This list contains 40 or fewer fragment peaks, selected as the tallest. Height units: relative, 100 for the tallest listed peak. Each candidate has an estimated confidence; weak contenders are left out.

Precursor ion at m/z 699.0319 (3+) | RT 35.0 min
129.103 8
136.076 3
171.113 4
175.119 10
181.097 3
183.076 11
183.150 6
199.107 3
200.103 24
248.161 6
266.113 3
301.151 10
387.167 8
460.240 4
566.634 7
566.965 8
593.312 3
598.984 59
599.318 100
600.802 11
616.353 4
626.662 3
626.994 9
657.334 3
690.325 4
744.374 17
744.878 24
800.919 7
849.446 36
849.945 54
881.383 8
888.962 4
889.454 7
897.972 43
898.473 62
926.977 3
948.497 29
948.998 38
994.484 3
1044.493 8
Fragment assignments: y1 +R (175.119) | y5 (616.353) | y11²⁺ (600.802) | y14²⁺ +SSL (744.374) | y15²⁺ +I (800.919) | y16²⁺ +P (849.446) | y17²⁺ +P (897.972) | y17³⁺ (598.984) | y18²⁺ +T (948.497) | b2 +AQ (200.103) | b3 +T (301.151) | y17-H2O²⁺ (888.962) | y17-NH3²⁺ (889.454) | b2-NH3 (183.076) | internal-TP-CO (171.113) | internal-TP-H2O (181.097) | internal-TP (199.107) | y17³⁺ 13C (599.318) | y14²⁺ 13C (744.878) | y16²⁺ 13C (849.945) | y17²⁺ 13C (898.473) | y18²⁺ 13C (948.998)
Leading candidate: AQTPPISSLPTSPSDEVGRR
Match probability: 90%
Close rivals: none in contention
Modified residues: none | Calculated mass: 2094.0705 Da | Error: +1.6 ppm | Bonds covered: 8 of 19 | Protein's organism: Homo sapiens | Stretches of unproven order: A1-Q2, S7-L9, P10-D15, E16-R19

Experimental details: Sampled organism(s): Homo sapiens. The protease here was trypsin. Fragmentation type: HCD.